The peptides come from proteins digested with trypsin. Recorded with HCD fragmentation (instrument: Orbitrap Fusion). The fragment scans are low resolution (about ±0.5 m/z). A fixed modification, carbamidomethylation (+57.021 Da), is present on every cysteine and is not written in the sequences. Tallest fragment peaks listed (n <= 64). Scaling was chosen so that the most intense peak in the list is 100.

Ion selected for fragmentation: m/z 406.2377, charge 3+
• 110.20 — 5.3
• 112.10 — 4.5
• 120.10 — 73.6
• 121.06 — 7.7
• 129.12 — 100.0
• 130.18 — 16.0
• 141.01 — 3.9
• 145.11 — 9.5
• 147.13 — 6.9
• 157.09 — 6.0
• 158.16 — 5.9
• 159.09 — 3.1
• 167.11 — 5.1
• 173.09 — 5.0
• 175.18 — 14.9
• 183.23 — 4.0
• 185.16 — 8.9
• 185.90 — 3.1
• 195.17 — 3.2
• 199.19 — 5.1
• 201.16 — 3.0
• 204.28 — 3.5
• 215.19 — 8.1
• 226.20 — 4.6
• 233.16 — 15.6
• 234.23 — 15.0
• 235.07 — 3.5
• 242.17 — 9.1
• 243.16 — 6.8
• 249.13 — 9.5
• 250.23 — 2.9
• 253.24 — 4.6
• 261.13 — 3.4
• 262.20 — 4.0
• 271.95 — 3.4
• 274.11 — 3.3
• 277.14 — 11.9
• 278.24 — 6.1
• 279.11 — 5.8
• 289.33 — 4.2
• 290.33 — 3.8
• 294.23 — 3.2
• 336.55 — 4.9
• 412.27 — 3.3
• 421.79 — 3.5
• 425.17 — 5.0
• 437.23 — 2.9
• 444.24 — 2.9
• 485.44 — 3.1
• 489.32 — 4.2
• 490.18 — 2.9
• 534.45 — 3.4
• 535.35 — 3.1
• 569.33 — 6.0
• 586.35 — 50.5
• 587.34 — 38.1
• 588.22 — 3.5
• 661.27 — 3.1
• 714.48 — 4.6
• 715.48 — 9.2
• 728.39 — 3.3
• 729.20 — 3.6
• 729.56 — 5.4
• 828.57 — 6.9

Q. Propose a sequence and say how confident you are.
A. LFELKPSLNR (prob. 0.90) or FELRGEPKLK (prob. 0.05)
More than one sequence is compatible with the scan.

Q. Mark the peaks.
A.
120.10,imm(F)
145.11,y2(2+)
175.18,y1
233.16,a2
261.13,b2
489.32,y4
586.35,y5
714.48,y6
728.39,b6

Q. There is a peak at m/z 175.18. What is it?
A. m/z 175.18 is labelled y1, which refers to the last residue (R), charge 1+.

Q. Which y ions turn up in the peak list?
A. y1, y2, y4, y5 and y6.

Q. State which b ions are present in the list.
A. b2 and b6.

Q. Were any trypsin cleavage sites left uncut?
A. Zero missed sites.